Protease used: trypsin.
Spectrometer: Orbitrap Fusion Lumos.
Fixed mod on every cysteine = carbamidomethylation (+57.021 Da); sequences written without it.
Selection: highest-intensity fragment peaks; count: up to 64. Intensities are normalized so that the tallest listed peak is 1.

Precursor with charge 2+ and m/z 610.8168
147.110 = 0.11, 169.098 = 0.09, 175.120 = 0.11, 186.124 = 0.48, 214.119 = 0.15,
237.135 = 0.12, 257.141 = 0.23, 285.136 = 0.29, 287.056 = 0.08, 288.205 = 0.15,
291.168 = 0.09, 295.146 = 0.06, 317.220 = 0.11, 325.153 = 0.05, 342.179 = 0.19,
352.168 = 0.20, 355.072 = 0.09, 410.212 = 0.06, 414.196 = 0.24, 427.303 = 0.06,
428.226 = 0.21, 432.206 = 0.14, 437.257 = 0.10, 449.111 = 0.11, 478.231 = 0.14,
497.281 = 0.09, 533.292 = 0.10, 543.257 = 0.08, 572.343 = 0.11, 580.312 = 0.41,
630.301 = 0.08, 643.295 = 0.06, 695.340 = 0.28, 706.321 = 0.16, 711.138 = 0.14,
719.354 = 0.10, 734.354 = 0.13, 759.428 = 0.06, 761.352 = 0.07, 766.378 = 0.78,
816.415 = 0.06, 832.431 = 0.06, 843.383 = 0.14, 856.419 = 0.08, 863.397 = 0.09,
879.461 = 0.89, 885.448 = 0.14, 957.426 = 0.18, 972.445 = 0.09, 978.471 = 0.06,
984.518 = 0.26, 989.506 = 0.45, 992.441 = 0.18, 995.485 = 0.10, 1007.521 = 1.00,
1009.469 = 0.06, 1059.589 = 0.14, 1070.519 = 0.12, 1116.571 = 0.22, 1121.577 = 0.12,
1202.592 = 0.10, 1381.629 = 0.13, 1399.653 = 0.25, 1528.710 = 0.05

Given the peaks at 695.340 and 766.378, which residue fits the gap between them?
Spacing 71.038 -> alanine (A), residue mass 71.037.

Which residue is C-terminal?
Arginine, written R.

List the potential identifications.
NVQLADYEIR
Certainty: secure

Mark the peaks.
175.120 = y1, 288.205 = y2, 580.312 = y4, 695.340 = y5, 766.378 = y6, 879.461 = y7, 1007.521 = y8, 214.119 = b2, 342.179 = b3, 989.506 = y8-H2O, 325.153 = b3-NH3, 437.257 = b4-H2O, 186.124 = a2
Likely also present: HFFPTMLNHYDHGSK, charge 3, m/z 610.95; its peaks: 285.136 = b2, 291.168 = y3, 428.226 = y4, 432.206 = b3, 543.257 = y5, 706.321 = y6, 761.352 = b6, 843.383 = y7, 957.426 = y8, 1399.653 = y12